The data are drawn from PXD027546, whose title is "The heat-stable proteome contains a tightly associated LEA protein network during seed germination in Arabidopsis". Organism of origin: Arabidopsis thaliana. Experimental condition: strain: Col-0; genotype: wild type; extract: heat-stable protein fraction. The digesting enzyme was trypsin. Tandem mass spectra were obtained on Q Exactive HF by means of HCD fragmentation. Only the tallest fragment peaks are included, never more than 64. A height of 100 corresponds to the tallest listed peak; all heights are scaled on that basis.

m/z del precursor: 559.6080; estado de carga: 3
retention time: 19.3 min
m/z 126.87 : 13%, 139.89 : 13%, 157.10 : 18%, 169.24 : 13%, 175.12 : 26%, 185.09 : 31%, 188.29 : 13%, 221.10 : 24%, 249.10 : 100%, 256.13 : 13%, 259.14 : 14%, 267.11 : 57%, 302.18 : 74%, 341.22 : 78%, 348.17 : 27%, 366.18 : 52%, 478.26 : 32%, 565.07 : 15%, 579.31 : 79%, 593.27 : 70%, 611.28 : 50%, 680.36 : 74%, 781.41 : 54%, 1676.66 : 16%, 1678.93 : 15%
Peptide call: EHVSSAPSTTTTTTTR
Estimated confidence: near certain
Lower-ranked matches: none
PTMs: none
Error: +0.5 ppm
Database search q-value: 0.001
Assignments:
- 157.10: PS-CO internal
- 175.12: y1
- 185.09: PS internal
- 249.10: b2-H2O
- 256.13: SAP internal
- 259.14: y2-NH3
- 267.11: b2
- 348.17: b3-H2O
- 366.18: b3
- 478.26: y4
- 579.31: y5
- 593.27: b6-H2O
- 611.28: b6
- 680.36: y6
- 781.41: y7